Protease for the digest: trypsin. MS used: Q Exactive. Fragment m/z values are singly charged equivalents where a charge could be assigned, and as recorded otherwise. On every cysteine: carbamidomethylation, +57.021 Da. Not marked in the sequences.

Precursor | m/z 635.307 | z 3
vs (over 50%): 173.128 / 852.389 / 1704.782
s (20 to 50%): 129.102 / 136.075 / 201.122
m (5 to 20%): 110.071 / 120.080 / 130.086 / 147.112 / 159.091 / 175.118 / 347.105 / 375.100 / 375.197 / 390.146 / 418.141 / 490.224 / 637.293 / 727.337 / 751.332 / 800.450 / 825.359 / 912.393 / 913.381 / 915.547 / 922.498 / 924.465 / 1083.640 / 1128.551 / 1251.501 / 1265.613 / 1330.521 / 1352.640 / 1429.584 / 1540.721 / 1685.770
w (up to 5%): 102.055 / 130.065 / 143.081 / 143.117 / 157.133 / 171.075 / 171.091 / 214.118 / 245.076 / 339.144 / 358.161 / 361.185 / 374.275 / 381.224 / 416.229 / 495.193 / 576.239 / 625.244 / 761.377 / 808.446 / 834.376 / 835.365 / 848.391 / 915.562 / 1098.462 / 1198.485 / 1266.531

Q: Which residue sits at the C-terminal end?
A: Residue: lysine (K).

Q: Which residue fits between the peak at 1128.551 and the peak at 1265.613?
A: Observed difference: 137.062. Matching residue: histidine (H). Residue mass: 137.059.

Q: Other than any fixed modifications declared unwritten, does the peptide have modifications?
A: The answer is no.

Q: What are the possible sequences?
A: SLYSTSHGFYEEEVKK
Probability: 0.99

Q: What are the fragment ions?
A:
ion	m/z
Imm-E	102.055
Imm-H	110.071
Imm-F	120.080
y1-H2O	129.102
y1-NH3	130.086
Imm-Y	136.075
y1	147.112
a2	173.128
b2	201.122
internal-EEV	358.161
y3	374.275
y14 2+	852.389
y7	924.465
y9	1128.551
y10	1265.613
y11	1352.640
y13	1540.721
y14-H2O	1685.770

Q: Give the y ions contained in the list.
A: y1, y3, y7, y9, y10, y11, y13 and y14.

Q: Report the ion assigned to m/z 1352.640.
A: Peak at m/z 1352.640, assigned y11: the last 11 residues (SHGFYEEEVKK), charge 1+.

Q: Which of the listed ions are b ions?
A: b2.

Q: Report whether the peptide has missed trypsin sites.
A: 1, namely after K15.